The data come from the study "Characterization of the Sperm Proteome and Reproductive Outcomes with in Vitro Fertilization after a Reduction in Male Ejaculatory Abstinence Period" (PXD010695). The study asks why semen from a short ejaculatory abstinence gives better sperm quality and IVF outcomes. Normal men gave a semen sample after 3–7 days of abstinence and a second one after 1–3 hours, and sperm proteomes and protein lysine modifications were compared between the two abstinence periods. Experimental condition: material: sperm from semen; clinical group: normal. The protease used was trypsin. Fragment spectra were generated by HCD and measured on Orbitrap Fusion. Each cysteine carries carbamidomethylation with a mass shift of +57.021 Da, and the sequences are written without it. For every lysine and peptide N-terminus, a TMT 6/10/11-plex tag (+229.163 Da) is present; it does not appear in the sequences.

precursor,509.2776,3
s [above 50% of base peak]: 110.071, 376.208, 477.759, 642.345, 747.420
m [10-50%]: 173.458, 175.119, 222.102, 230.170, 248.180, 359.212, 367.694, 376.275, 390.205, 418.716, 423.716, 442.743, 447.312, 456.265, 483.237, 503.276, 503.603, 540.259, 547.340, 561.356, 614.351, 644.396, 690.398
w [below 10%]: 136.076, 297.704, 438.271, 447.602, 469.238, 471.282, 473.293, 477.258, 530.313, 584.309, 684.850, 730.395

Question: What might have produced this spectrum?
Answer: EPWHGENAK
ID confidence: very strong
Runners-up: none

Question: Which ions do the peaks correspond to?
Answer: Imm-H (110.071), cleaved tag (230.170), b1 (359.212), y1 (376.275), b4 2+ (390.205), b5 2+ (418.716), y6 2+ (442.743), y2 (447.312), b2 (456.265), b6 2+ (483.237), precursor-H2O 3+ (503.276), precursor-NH3 3+ (503.603), b7 2+ (540.259), y3 (561.356), y8 2+ (584.309), a3 (614.351), b3 (642.345), y4 (690.398), y5-NH3 (730.395), y5 (747.420)

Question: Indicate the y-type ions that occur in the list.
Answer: y1, y2, y3, y4, y5, y6 and y8.

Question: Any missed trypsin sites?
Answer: Count: 0.

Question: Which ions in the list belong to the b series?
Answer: b1, b2, b3, b4, b5, b6 and b7.

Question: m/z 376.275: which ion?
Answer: Ion y1 is the peak at m/z 376.275: the last residue (K), charge 1+.